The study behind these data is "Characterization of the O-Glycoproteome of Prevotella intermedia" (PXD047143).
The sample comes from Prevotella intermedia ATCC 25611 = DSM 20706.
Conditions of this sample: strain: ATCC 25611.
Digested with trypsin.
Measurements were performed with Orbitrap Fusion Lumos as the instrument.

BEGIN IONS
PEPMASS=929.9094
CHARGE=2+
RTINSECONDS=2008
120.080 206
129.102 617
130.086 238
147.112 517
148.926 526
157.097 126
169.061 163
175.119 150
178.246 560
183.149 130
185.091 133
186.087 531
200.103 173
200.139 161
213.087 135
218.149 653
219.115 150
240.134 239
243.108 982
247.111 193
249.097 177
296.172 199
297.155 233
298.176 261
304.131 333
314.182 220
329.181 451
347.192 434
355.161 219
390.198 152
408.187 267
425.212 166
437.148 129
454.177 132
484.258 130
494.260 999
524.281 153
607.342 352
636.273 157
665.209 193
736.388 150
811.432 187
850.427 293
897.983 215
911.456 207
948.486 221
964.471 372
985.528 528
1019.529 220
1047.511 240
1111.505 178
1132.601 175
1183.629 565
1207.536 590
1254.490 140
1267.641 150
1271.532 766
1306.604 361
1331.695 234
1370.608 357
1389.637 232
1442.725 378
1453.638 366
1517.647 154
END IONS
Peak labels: 120.080 [immonium F]; 129.102 [y1-18]; 130.086 [y1-17]; 147.112 [y1]; 157.097 [int GV]; 169.061 [b2-17]; 186.087 [b2]; 200.139 [y2-18]; 218.149 [y2]; 219.115 [int VM[Oxidation]-28]; 243.108 [b3]; 247.111 [int VM[Oxidation]]; 304.131 [int GVM[Oxidation]]; 329.181 [y3-18]; 347.192 [y3]; 425.212 [b5-64]; 494.260 [y4]; 524.281 [b6-64]; 607.342 [y5]; 636.273 [y10^2]; 736.388 [y6]; 850.427 [y7]; 964.471 [y8]; 1047.511 [y9-64]; 1111.505 [y9]; 1207.536 [y10-64]; 1271.532 [y10]; 1306.604 [y11-64]; 1370.608 [y11]; 1453.638 [y12-64]; 1517.647 [y12]
Peptide: GQGVM[Oxidation]VC[Carbamidomethyl]M[Oxidation]NNELFEAK - very strong
PTMs: oxidation on M5, carbamidomethylation on C7 and oxidation on M8
Chemical formula: C76H123N21O27S3
Calculated mass: 1857.8059 Da
Bonds covered: 14 of 15
Measured neutral mass: 1857.804 Da
Stretches of unproven order: G1-Q2